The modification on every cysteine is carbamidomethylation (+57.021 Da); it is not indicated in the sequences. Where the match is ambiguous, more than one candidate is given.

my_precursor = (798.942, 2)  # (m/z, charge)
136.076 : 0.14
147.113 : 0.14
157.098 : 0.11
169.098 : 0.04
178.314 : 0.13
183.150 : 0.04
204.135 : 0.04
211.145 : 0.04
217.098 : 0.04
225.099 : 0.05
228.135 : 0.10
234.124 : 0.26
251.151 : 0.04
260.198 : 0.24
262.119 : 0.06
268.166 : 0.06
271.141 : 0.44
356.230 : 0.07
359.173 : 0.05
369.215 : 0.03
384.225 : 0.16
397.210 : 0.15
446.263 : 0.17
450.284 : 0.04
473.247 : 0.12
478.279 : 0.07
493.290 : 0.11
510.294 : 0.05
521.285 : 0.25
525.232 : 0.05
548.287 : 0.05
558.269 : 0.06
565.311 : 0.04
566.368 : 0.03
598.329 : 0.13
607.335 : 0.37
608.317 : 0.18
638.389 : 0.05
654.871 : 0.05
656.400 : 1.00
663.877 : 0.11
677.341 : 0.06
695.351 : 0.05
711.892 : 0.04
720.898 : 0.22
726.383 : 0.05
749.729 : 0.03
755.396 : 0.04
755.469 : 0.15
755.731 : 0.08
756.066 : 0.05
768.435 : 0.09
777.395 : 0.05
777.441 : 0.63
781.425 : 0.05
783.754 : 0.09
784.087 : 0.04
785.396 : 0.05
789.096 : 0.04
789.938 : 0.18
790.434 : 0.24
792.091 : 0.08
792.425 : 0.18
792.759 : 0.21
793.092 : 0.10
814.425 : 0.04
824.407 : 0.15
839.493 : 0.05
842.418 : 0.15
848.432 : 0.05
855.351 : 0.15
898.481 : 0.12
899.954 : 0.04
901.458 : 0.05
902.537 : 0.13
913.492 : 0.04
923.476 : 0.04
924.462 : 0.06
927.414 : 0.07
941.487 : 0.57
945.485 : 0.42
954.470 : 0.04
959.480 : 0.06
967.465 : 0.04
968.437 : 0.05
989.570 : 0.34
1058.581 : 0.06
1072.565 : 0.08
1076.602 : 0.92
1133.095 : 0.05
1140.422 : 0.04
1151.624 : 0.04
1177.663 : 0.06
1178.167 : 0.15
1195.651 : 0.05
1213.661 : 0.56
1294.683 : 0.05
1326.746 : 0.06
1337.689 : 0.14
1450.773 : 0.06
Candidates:
  [Carbamyl]-INLHSSFVPLGELK	85%
Mods: carbamylation on the N-terminus
Chemical formula: C73H117N19O21
Calculated mass: 1595.8671 Da
Bond coverage: 11 of 13
Organism: Homo sapiens
Neutral mass: 1595.869 Da
Stretches of unproven order: P9-L10, G11-E12
Identified fragments: y1 +K = 147.113, y2 +L = 260.198, y4 +GE = 446.263, y6 +PL = 656.400, y7 +V = 755.469, y8 +F = 902.537, y9 +S = 989.570, y10 +S = 1076.602, y11 +H = 1213.661, y11^2 = 607.335, y12 +L = 1326.746, y12^2 = 663.877, y13^2 +N = 720.898, b1 +[Carbamyl]-I = 157.098, b2 +N = 271.141, b3 +L = 384.225, b4 +H = 521.285, b5 +S = 608.317, b6 +S = 695.351, b7 +F = 842.418, b8 +V = 941.487, b10 +PL = 1151.624, b12 +GE = 1337.689, b13 +L = 1450.773, y6-H2O = 638.389, y11-H2O = 1195.651, y11-H2O^2 = 598.329, y12-H2O^2 = 654.871, y13-H2O^2 = 711.892, b6-H2O = 677.341, b7-H2O = 824.407, b8-H2O = 923.476, b8-NH3 = 924.462, a3 = 356.230, a4 = 493.290, a7 = 814.425, a8 = 913.492, precursor-H2O^2 = 789.938, precursor-NH3^2 = 790.434, internal-PL-CO = 183.150, internal-PL = 211.145, internal-HS = 225.099, internal-NL = 228.135, internal-LH = 251.151, internal-PLG = 268.166, internal-PLGE = 397.210, internal-PLGEL = 510.294

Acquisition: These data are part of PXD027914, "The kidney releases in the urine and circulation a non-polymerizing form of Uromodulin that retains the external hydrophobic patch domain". Organism(s): Homo sapiens. Recorded for this sample: method: Orbitrap Fusion Lumos, trypsin digest, EThcD. The protein sample was treated with trypsin for digestion. The experiment used HCD for fragmentation.